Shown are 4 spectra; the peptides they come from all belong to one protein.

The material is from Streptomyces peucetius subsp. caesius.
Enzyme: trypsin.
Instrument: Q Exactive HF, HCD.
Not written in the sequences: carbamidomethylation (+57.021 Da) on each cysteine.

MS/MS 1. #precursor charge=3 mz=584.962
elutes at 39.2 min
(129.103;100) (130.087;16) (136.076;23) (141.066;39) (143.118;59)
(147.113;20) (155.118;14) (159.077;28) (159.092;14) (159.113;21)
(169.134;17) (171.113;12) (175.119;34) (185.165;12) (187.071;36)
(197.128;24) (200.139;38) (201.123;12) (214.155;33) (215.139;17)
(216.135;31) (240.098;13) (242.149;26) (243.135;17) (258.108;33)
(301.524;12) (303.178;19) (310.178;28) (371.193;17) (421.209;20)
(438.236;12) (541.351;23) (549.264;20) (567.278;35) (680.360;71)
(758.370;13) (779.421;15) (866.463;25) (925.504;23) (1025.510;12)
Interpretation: ADAAKTEAESVLEQYK
Confidence: 99%
Fragment matches:
147.113,y(1)
310.178,y(2)
438.236,y(3)
567.278,y(4)
680.360,y(5)
779.421,y(6)
866.463,y(7)
187.071,b(2)
258.108,b(3)
758.370,b(8)
129.103,y(1)-H2O
130.087,y(1)-NH3
421.209,y(3)-NH3
549.264,y(4)-H2O
240.098,b(3)-H2O
159.077,a(2)
371.193,internal LEQ
136.076,Y immonium

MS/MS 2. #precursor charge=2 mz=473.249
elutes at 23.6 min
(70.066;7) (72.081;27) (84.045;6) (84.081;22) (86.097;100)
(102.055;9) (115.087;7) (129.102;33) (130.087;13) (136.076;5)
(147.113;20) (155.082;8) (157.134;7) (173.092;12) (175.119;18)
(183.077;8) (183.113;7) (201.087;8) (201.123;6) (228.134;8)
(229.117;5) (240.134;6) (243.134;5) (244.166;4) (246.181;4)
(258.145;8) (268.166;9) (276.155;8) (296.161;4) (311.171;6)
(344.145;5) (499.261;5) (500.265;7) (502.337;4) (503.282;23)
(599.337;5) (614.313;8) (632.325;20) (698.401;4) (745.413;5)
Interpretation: EAIEGGIEK
Confidence: 99%
Fragment matches:
147.113,y(1)
276.155,y(2)
503.282,y(5)
632.325,y(6)
745.413,y(7)
201.087,b(2)
129.102,y(1)-H2O
130.087,y(1)-NH3
258.145,y(2)-H2O
614.313,y(6)-H2O
183.077,b(2)-H2O
296.161,b(3)-H2O
102.055,a(1)
173.092,a(2)
228.134,internal GGI
243.134,internal IE
84.045,E-H2O immonium
84.081,K-NH3 immonium
86.097,L/I immonium

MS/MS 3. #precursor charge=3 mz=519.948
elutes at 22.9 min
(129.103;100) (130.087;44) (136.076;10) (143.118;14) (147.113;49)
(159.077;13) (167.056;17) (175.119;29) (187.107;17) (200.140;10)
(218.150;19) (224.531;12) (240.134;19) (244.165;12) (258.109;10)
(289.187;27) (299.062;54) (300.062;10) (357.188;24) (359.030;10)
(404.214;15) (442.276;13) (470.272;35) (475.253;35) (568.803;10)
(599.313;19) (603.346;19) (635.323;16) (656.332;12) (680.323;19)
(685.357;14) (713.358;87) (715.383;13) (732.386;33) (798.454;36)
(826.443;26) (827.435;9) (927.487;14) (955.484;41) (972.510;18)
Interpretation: REAIEGGIEKADAAK
Confidence: 99%
Fragment matches:
147.113,y(1)
218.150,y(2)
289.187,y(3)
404.214,y(4)
475.253,y(5)
603.346,y(6)
732.386,y(7)
357.188,b(3)
470.272,b(4)
599.313,b(5)
656.332,b(6)
713.358,b(7)
826.443,b(8)
955.484,b(9)
635.323,b(12)²⁺
129.103,y(1)-H2O
130.087,y(1)-NH3
200.140,y(2)-H2O
568.803,b(11)-H2O²⁺
442.276,a(4)
927.487,a(9)
258.109,internal ADA

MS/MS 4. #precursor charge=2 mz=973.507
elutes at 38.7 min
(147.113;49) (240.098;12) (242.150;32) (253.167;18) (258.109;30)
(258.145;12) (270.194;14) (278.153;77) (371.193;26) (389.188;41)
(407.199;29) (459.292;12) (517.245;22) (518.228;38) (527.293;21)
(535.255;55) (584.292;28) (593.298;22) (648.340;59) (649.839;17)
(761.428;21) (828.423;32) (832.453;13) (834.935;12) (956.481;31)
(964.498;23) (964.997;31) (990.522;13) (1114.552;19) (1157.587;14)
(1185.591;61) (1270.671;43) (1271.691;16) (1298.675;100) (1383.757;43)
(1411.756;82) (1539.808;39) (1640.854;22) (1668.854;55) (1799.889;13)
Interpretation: LRQEATEQGTAIIQEMK
Confidence: 99%
Fragment matches:
147.113,y(1)
278.153,y(2)
407.199,y(3)
535.255,y(4)
648.340,y(5)
761.428,y(6)
832.453,y(7)
990.522,y(9)
270.194,b(2)
527.293,b(4)
828.423,b(7)
956.481,b(8)
1114.552,b(10)
1185.591,b(11)
593.298,b(11)²⁺
1298.675,b(12)
649.839,b(12)²⁺
1411.756,b(13)
1539.808,b(14)
1668.854,b(15)
834.935,b(15)²⁺
1799.889,b(16)
389.188,y(3)-H2O
517.245,y(4)-H2O
518.228,y(4)-NH3
253.167,b(2)-NH3
584.292,b(11)-H2O²⁺
1157.587,a(11)
1270.671,a(12)
1383.757,a(13)
1640.854,a(15)
964.498,p-H2O²⁺
964.997,p-NH3²⁺
240.098,internal QE-H2O
242.150,internal IQ
258.109,internal QE
371.193,internal IQE

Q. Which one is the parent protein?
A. ATP synthase subunit b (atpF, A0ABY6IEN9).

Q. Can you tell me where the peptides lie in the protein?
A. REAIEGGIEKADAAK (53-67), EAIEGGIEK (54-62), ADAAKTEAESVLEQYK (63-78), LRQEATEQGTAIIQEMK (91-107).

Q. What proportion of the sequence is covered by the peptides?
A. The covered part amounts to 43 of 184 residues (23%).